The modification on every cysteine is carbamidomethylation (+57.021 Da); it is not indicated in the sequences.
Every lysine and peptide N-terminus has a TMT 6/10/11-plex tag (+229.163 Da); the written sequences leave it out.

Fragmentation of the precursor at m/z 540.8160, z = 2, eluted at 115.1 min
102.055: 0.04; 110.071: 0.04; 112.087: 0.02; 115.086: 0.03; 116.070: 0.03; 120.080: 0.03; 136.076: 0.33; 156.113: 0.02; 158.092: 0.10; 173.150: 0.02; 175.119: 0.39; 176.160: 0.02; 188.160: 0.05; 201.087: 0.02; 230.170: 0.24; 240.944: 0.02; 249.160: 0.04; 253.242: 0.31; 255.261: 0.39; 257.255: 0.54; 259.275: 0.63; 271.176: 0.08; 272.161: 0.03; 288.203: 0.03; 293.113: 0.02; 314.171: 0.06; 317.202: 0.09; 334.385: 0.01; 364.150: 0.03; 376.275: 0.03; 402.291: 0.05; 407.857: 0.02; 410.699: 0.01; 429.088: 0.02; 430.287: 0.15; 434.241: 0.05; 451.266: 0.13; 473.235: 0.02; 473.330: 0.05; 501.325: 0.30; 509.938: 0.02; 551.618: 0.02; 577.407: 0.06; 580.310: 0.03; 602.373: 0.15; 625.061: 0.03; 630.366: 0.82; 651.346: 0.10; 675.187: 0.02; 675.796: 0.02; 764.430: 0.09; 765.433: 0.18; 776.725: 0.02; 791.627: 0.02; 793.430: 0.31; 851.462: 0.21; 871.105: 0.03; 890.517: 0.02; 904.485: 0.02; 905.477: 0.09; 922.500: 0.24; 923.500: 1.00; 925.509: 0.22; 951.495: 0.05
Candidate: SLAEYLR
Conf.: confident, 99%
Lower-ranked matches: nothing close
Theoretical neutral mass: 1079.6178 Da | Error: -0.3 ppm | Matched intensity: 46% | Cleavages seen: 6 of 6 | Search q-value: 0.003 | Species: Mytilus galloprovincialis | Observed mass: 1079.617 Da
Peak identities: 102.055 (immonium E), 112.087 (immonium R-NH3), 136.076 (immonium Y), 158.092 (y1-NH3), 175.119 (y1), 230.170 (cleaved tag), 271.176 (y2-NH3), 288.203 (y2), 314.171 (int LAE), 317.202 (b1), 364.150 (int AEY), 402.291 (a2), 430.287 (b2), 434.241 (y3-NH3), 451.266 (y3), 473.330 (a3), 501.325 (b3), 580.310 (y4), 602.373 (a4), 630.366 (b4), 651.346 (y5), 764.430 (y6), 765.433 (a5), 793.430 (b5)

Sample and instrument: Organism: Mytilus galloprovincialis. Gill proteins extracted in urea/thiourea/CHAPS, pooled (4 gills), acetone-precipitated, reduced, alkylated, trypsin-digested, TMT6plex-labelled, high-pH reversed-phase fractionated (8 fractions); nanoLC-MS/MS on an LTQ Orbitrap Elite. Recorded for this sample: run type: fraction series; material: gills; mixed conditions: control, solvent control (acetone) and TDCPP 10 µg/L at 7 and 28 days; extract: high pH reversed-phase peptide fraction; fraction: fraction 5. Digestion protease: trypsin. Data acquired on LTQ Orbitrap Elite.